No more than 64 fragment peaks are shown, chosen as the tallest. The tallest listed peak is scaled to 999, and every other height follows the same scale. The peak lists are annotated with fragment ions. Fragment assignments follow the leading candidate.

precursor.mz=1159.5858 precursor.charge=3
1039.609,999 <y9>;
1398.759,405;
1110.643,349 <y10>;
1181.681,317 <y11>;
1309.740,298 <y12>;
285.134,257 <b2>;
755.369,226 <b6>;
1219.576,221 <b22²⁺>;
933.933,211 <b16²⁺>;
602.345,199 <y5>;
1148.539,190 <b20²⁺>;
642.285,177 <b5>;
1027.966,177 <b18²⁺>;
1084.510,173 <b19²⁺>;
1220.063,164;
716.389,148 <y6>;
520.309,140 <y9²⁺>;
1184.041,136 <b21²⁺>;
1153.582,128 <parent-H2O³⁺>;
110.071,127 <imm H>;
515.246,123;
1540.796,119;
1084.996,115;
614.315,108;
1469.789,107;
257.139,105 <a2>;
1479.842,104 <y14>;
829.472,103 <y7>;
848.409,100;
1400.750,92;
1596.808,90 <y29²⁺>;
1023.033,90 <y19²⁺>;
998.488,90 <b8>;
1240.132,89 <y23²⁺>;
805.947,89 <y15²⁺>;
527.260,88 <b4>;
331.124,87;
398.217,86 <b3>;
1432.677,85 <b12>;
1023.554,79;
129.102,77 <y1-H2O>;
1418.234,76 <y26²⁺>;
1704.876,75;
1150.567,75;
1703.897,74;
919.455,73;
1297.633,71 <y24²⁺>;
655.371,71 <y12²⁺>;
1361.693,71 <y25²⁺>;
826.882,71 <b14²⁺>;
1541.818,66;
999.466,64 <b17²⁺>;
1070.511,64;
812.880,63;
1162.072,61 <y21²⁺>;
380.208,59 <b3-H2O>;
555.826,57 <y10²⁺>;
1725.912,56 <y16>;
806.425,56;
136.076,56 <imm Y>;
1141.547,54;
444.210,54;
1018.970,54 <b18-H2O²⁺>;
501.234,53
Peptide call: HFLEDIKDGVYDGYVDMGIQAAPILNPAMRK
Confidence: almost certain
Could also be: none close
Mods: none
Intensity explained: 74%
Backbone bonds with an ion: 21 of 30
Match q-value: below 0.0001
Protein's organism: Akkermansia muciniphila
Order not shown by the fragments: H1-F2, G9-V10, Y11-D12, G13-Y14, P23-I24, P27-K31
Likely interfering peptide: DSGAIAVYAAPGSNAINTVDALVK, charge 2, m/z 1159.11; its peaks: 331.12 is b4; 444.21 is b5; 515.25 is b6; 614.32 is b7; 848.41 is b9; 919.46 is b10; 1398.76 is y14; 1469.79 is y15; 1703.90 is y17

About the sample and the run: The sample material stems from Akkermansia muciniphila ATCC BAA-835. Experimental condition: strain: MucT (ATCC BAA-835); material: cells; medium: basal medium; treatment: vehicle control; time: 21 h. Peptides were produced with trypsin as the protease. The spectra come from Orbitrap Exploris 480, and fragmentation was by HCD.